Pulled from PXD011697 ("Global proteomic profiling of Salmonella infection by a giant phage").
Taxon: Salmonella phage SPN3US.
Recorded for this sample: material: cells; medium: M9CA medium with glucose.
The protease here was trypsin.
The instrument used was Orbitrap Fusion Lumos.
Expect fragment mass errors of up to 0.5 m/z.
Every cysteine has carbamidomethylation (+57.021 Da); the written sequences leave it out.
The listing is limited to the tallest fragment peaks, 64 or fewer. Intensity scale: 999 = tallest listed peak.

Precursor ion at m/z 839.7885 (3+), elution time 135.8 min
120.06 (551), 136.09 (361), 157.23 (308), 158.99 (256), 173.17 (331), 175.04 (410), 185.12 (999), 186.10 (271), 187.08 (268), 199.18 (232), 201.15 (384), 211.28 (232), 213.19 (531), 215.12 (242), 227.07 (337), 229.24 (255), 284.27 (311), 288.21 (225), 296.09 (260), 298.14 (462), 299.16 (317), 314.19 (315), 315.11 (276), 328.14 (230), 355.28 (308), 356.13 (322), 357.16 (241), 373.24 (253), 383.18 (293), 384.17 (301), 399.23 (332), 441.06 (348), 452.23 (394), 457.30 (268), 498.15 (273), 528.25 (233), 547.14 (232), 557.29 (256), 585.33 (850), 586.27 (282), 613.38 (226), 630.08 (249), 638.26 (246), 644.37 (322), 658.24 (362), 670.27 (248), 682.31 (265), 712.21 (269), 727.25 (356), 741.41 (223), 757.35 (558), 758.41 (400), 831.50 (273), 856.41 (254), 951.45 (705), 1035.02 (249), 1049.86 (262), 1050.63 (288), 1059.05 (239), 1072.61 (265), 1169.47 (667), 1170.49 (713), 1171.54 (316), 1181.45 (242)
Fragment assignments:
y1 175.04
y2 288.21
y3²⁺ 201.15
y5 585.33
y8 856.41
y10 1072.61
y11 1169.47
b2 213.19
b3 284.27
b4 355.28
b6 557.29
b16²⁺ 831.50
b21²⁺ 1059.05
y3-H2O 383.18
y6-H2O 682.31
a2 185.12
y7 or b8 757.35
imm F 120.06
y5 iso1 586.27
Match: VIAAMAAEMFSLIPSEVGDALLIR
Conf.: 99%
Theoretical neutral mass: 2516.3383 Da | Error: +2.2 ppm | Intensity explained: 36% | Neutral mass: 2516.344 Da